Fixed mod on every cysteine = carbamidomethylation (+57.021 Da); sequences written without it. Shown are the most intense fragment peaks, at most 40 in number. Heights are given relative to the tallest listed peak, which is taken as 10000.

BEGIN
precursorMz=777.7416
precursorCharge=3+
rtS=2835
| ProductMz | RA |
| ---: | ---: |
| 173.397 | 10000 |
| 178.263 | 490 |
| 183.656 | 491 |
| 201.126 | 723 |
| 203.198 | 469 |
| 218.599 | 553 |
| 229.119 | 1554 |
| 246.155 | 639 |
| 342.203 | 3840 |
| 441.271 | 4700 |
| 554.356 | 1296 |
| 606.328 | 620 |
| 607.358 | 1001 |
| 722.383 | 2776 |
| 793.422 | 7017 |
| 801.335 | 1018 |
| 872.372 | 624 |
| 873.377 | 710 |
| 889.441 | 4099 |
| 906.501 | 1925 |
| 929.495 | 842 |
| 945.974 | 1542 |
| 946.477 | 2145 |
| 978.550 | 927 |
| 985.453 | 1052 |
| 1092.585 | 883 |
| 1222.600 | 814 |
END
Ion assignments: y2 +AR (246.155) | y5 +YVV (607.358) | y6 +D (722.383) | y7 +A (793.422) | y8 +I (906.501) | y17++ (889.441) | y18++ +I (945.974) | b2 +DL (229.119) | b3 +L (342.203) | b4 +V (441.271) | b5 +I (554.356) | a2 (201.126) | y18++ 13C (946.477)
Ranking:
1. DLLVIPSVSGEEDAIADYVVAR - 0.90
Calculated mass: 2330.2006 Da
Precursor mass error: +1.0 ppm
Explained intensity: 63%
Bond coverage: 9 of 21
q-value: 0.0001
Taxon: Ferrimicrobium acidiphilum
Observed mass: 2330.203 Da
Residues whose order the peaks leave open: D1-L2, P6-A14, Y18-V20, A21-R22

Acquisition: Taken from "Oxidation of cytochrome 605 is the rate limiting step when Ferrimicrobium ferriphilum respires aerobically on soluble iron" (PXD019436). Material from Ferrimicrobium acidiphilum DSM 19497 was analysed. Conditions of this sample: run type: fraction series; strain: DSM 19497; material: cells; fraction: basic reverse phase fraction 10. The protease used was trypsin. The spectra come from Orbitrap Fusion, and fragmentation was by HCD.